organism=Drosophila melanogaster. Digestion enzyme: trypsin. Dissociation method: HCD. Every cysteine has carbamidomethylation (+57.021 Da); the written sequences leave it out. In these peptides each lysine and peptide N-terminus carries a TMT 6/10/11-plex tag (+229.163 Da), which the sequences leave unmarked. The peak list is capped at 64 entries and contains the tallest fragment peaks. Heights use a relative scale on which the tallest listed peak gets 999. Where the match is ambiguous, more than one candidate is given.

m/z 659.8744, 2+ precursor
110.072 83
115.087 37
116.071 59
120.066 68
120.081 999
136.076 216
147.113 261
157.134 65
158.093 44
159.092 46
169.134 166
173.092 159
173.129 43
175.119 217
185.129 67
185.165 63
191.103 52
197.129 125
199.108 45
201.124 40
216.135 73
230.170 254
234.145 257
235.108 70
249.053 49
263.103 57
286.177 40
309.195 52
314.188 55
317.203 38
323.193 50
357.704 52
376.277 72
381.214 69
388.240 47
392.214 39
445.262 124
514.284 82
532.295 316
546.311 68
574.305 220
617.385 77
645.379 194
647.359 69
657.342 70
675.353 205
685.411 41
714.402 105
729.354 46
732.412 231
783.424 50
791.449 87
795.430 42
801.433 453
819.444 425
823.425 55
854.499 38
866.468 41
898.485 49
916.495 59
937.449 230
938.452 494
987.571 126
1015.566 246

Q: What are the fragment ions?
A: y1 = 120.066; y2 = 191.103; b1 = 317.203; b2 = 445.262; b3 = 532.295; b4 = 645.379; b5 = 732.412; b6 = 819.444; b7 = 916.495; b8 = 1015.566; y2-H2O = 173.092; y3-H2O = 286.177; b3-H2O = 514.284; b5-H2O = 714.402; b6-H2O = 801.433; b7-H2O = 898.485; a4 = 617.385; a6 = 791.449; a8 = 987.571; intact tag = 230.170

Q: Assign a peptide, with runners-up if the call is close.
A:
* SQSISSPVIAT - 99%